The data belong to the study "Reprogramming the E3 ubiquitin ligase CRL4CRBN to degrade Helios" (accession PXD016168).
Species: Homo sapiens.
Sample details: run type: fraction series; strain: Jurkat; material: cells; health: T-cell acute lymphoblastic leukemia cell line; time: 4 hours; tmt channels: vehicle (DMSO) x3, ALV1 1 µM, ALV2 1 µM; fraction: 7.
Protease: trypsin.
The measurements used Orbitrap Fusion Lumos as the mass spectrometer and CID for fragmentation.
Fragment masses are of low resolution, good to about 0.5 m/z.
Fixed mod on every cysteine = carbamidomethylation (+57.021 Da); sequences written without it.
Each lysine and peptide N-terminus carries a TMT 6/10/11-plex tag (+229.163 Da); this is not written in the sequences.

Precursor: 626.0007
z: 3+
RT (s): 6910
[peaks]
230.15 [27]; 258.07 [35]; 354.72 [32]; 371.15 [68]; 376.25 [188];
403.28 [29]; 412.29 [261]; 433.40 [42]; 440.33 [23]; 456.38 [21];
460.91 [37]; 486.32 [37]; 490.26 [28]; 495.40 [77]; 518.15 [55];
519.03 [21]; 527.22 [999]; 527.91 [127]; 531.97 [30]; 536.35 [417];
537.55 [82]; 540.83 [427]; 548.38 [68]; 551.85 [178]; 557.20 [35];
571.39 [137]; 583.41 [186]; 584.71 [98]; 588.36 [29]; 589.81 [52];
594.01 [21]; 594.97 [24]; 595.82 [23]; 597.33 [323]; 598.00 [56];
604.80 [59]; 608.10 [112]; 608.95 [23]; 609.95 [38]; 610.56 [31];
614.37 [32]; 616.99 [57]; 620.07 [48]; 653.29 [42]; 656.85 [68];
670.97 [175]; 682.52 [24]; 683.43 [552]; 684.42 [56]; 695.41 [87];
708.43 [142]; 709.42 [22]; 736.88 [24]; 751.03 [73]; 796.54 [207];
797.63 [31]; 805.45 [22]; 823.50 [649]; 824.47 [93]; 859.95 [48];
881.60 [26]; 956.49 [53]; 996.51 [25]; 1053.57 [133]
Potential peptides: {"LIDHDPCLFCK": 0.99}
Modifications: only the fixed ones
Calculated monoisotopic mass: 1874.9789 Da
Precursor mass error: +0.8 ppm
Matched intensity: 71%
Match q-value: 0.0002
Stretches of unproven order: L1-I2
Identified fragments: y1 376.25, y2 536.35, y3 683.43, y4 796.54, y5 956.49, y6 1053.57, y6 2+ 527.22, y7 2+ 584.71, b2 456.38, b3 571.39, b4 708.43, b4 2+ 354.72, b5 823.50, b5 2+ 412.29, b6 2+ 460.91, b7 2+ 540.83, b8 2+ 597.33, b9 2+ 670.97, b10 2+ 751.03, b5-H2O 805.45, y3 iso1 684.42, b4 iso1 709.42, y4 iso1 797.63, b5 iso1 824.47